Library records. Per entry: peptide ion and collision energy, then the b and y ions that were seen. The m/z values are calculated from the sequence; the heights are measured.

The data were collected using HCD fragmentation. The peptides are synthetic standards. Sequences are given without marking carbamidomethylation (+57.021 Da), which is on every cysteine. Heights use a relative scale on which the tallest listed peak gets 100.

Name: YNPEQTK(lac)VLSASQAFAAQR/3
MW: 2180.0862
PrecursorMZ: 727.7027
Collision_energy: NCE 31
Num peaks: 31
175.119 100 y(1)
278.114 55 b(2)
296.664 1 y(5)²⁺
303.178 15 y(2)
374.215 19 y(3)
375.166 2 b(3)
445.252 34 y(4)
467.219 17 b(7)²⁺
475.246 8 y(9)²⁺
516.753 2 b(8)²⁺
575.304 5 y(11)²⁺
592.320 90 y(5)
624.838 4 y(12)²⁺
632.267 6 b(5)
652.330 15 b(11)²⁺
663.357 85 y(6)
733.315 7 b(6)
791.416 41 y(7)
795.394 9 b(14)²⁺
878.448 72 y(8)
904.447 6 b(16)²⁺
933.431 11 b(7)
949.485 53 y(9)
952.497 2 y(17)²⁺
1009.519 5 y(18)²⁺
1032.500 23 b(8)
1036.517 39 y(10)
1145.584 4 b(9)
1149.601 17 y(11)
1248.670 11 y(12)
1677.892 1 y(15)

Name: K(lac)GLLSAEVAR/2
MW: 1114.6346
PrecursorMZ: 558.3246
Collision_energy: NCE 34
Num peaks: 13
175.119 23 y(1)
246.156 5 y(2)
258.145 51 b(2)
345.224 9 y(3)
371.229 95 b(3)
458.267 2 y(9)²⁺
474.267 9 y(4)
484.313 3 b(4)
545.304 21 y(5)
632.336 100 y(6)
745.420 83 y(7)
858.504 42 y(8)
915.526 65 y(9)

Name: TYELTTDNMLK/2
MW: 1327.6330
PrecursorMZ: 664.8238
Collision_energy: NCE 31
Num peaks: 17
147.113 25 y(1)
260.197 15 y(2)
265.118 100 b(2)
361.181 4 y(6)²⁺
391.237 11 y(3)
394.161 37 b(3)
411.705 1 y(7)²⁺
505.280 16 y(4)
507.245 9 b(4)
620.307 14 y(5)
709.340 1 b(6)
721.355 36 y(6)
822.403 54 y(7)
935.487 49 y(8)
938.410 1 b(8)
1064.529 69 y(9)
1227.593 1 y(10)

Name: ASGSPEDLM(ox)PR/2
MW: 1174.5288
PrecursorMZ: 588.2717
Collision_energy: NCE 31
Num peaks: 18
159.076 40 b(2)
175.119 62 y(1)
216.098 11 b(3)
272.172 21 y(2)
303.130 26 b(4)
324.163 1 y(5)²⁺
400.183 1 b(5)
419.207 10 y(3)
437.210 100 y(7)²⁺
480.726 4 y(8)²⁺
529.225 2 b(6)
532.291 16 y(4)
647.318 16 y(5)
757.336 1 b(8)
776.361 18 y(6)
873.413 70 y(7)
960.445 2 y(8)
1017.467 9 y(9)

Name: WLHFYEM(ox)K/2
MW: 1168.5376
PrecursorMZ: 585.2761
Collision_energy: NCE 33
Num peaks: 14
147.113 57 y(1)
294.148 46 y(2)
300.171 9 b(2)
423.191 11 y(3)
435.694 100 y(6)²⁺
437.230 67 b(3)
492.236 19 y(7)²⁺
584.298 7 b(4)
586.254 39 y(4)
733.323 59 y(5)
747.361 6 b(5)
870.381 47 y(6)
876.404 14 b(6)
983.466 5 y(7)